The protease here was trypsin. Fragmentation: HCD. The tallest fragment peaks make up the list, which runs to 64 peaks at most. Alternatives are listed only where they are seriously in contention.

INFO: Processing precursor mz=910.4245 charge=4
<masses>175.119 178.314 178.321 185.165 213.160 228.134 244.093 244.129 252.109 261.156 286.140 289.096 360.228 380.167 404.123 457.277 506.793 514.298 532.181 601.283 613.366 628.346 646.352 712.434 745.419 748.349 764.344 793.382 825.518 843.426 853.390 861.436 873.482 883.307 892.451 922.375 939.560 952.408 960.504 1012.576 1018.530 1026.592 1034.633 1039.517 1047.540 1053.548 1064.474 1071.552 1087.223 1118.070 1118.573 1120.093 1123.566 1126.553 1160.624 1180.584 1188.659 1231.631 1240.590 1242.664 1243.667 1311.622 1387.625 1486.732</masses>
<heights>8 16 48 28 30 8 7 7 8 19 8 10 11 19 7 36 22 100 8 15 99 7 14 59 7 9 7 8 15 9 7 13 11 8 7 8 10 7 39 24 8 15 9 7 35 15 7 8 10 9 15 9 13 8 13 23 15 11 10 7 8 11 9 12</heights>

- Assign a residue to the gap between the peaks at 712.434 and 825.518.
  The distance between the peaks is 113.084, which fits the residue mass of leucine or isoleucine (L/I), 113.084.

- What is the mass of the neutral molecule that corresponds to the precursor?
  It is 3637.669 Da, since (m/z − 1.00728) × 4 gives that value.

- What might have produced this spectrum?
  VIFPSTSEVYGMC(cam)QDQYFDEDTSNLVVGPVNK
Match probability: 0.99

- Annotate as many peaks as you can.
  185.165 [a2], 213.160 [b2], 228.134 [internal-NL], 244.093 [internal-QD], 244.129 [y2-NH3], 261.156 [y2], 286.140 [internal-PST], 289.096 [internal-C(cam)Q], 360.228 [b3], 404.123 [internal-C(cam)QD], 457.277 [b4], 514.298 [y5], 532.181 [internal-C(cam)QDQ], 601.283 [internal-PSTSEV], 613.366 [y6], 712.434 [y7], 825.518 [y8], 843.426 [b8-H2O], 861.436 [b8], 939.560 [y9], 960.504 [b9], 1026.592 [y10], 1123.566 [b10], 1180.584 [b11], 1242.664 [y12], 1243.667 [y12 M+1], 1311.622 [b12], 1486.732 [y14]

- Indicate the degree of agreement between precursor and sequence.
  Error in ppm: +2.6 (calculated m/z 910.4221).

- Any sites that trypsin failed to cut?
  Zero missed sites.

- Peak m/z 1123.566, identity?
  mz=1123.566; ion=b10; description=the first 10 residues (VIFPSTSEVY), charge 1+